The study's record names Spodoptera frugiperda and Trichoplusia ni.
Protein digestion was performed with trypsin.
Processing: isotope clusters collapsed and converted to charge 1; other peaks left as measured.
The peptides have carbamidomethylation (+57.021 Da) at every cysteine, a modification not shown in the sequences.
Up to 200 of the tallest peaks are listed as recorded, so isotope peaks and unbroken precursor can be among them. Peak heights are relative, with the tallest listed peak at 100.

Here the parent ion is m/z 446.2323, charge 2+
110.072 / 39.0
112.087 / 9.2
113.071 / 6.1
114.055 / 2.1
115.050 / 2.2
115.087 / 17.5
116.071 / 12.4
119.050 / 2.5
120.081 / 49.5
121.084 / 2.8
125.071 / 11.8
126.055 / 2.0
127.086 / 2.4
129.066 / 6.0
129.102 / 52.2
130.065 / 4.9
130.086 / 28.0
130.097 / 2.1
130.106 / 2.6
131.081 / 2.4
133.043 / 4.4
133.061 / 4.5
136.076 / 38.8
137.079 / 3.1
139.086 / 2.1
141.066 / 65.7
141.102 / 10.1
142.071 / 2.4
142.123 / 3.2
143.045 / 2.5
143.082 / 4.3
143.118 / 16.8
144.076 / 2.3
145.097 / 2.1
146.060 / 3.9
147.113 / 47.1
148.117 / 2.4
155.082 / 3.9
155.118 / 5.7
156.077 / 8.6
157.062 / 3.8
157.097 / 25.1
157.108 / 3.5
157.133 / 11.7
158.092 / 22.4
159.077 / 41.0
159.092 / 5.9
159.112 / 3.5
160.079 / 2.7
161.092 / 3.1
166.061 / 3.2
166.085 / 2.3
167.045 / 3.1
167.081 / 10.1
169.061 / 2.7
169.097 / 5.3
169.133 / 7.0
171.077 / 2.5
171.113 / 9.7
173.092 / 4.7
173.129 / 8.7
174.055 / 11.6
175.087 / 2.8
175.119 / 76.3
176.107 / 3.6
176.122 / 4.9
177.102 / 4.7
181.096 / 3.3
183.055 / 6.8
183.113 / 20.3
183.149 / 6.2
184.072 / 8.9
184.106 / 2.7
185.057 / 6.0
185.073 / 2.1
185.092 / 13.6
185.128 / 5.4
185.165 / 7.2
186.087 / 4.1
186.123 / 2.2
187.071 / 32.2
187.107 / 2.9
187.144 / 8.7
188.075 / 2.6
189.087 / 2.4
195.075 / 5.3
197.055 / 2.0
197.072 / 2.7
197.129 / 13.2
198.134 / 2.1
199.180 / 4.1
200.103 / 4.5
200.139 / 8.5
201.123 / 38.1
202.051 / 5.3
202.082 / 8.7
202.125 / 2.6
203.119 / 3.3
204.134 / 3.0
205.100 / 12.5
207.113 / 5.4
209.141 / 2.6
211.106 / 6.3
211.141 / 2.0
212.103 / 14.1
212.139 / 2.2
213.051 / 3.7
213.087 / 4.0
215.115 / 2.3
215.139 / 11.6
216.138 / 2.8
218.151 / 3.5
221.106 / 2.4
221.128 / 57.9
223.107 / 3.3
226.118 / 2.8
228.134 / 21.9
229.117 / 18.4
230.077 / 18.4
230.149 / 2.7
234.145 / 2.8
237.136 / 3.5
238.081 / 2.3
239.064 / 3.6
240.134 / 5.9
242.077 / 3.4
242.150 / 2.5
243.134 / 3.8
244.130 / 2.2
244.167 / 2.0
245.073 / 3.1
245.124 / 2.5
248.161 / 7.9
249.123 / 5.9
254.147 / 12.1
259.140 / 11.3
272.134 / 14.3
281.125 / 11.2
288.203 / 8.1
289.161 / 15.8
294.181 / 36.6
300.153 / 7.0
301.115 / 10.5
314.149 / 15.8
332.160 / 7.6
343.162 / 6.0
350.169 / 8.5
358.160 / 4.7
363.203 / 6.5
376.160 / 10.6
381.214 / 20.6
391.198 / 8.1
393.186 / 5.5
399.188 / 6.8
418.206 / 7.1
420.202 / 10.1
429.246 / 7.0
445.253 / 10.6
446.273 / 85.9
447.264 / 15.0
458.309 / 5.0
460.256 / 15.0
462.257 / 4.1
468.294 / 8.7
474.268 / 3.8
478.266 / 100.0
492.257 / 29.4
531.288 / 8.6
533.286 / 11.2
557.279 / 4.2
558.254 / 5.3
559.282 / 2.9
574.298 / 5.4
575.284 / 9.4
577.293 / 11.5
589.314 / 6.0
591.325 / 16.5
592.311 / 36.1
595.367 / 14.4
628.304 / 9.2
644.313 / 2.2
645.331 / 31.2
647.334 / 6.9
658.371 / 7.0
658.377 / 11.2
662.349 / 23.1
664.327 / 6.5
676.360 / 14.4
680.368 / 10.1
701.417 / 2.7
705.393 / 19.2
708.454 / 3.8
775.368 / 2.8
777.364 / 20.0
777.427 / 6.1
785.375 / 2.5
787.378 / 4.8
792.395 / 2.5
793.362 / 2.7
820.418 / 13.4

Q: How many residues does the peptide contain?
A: Residue count: 8.

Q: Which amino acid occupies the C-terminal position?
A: K (lysine).

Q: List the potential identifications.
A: ADINPSFK
P(correct): 0.99

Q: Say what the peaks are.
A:
- 147.113: y(1) +K
- 294.181: y(2) +F
- 381.214: y(3) +S
- 478.266: y(4) +P
- 592.311: y(5) +N
- 705.393: y(6) +I
- 820.418: y(7) +D
- 187.071: b(2) +AD
- 300.153: b(3) +I
- 129.102: y(1)-18
- 130.086: y(1)-17
- 363.203: y(3)-18
- 460.256: y(4)-18
- 574.298: y(5)-18
- 575.284: y(5)-17
- 169.061: b(2)-18
- 159.077: a(2)
- 314.149: PSF-18 internal
- 332.160: PSF internal
- 343.162: DIN internal
- 120.081: Imm-F
- 121.084: Imm-F iso1
- 148.117: y(1) iso1
- 160.079: a(2) iso1
- 188.075: b(2) iso1